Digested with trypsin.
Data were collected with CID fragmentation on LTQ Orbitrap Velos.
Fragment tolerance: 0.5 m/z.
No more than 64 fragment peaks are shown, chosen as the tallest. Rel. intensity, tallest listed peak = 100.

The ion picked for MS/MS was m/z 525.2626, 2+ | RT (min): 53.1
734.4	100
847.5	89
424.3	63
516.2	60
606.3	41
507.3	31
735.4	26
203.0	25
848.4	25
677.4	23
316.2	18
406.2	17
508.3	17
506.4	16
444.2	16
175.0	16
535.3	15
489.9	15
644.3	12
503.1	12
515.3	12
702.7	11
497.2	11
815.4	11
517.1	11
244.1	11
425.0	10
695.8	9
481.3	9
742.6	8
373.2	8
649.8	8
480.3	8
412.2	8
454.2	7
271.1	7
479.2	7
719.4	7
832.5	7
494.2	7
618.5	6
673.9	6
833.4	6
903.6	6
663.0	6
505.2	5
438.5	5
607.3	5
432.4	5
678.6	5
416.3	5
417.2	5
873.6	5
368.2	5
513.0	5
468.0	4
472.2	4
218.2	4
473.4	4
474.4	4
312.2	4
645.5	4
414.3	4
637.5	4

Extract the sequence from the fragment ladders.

The precursor at m/z 525.2626 with charge 2+ has a neutral mass of 1048.511 Da.

Start at 19.018 (water plus a proton) and follow the y series from the C-terminus:
y2 218.2: +199.2 = a gap consistent with A + K/Q
y4 406.2: +188.0 = a gap consistent with G + M, or S + T
y5 535.3: +129.1 = E
y6 606.3: +71.0 = A
y7 677.4: +71.1 = A
y8 734.4: +57.0 = G
y9 847.5: +113.1 = L/I
What is left from the last y ion to MH+: 202.0 = a gap consistent with A + M, or D + S, or T + T

Here is the b series, read from the N-terminus and starting from a proton (1.007):
b2 203.0: +202.0 = a gap consistent with A + M, or D + S, or T + T
b3 316.2: +113.2 = L/I
b4 373.2: +57.0 = G
b5 444.2: +71.0 = A
b6 515.3: +71.1 = A
b7 644.3: +129.0 = E
b9 832.5: +188.2 = a gap consistent with G + M, or S + T
b10 903.6: +71.1 = A
The gap from the last b ion to the whole peptide (MH+, less water) is 127.9, which corresponds to K/Q

These singly charged ions give only part of the sequence: <202.0>LGAAE<188.2>A(K/Q). L stands for leucine or isoleucine, which have the same mass.

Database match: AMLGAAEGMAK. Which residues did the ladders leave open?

AM accounts for the 202.0 gap (calc. 202.078).
GM accounts for the 188.2 gap (calc. 188.062).
The whole peptide comes to 1048.505 Da, against 1048.511 measured.

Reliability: 0.99
Peak labels: 175.0 is a2 | 203.0 is b2 | 218.2 is y2 | 316.2 is b3 | 373.2 is b4 | 406.2 is y4 | 416.3 is a5 | 424.3 is y9 2+ | 444.2 is b5 | 489.9 is y10 2+ | 497.2 is b6-H2O | 515.3 is b6 | 516.2 is precursor-H2O 2+ | 535.3 is y5 | 606.3 is y6 | 607.3 is y6 isotope | 644.3 is b7 | 645.5 is b7 isotope | 677.4 is y7 | 678.6 is y7 isotope | 734.4 is y8 | 735.4 is y8 isotope | 832.5 is b9 | 847.5 is y9 | 848.4 is y9 isotope | 903.6 is b10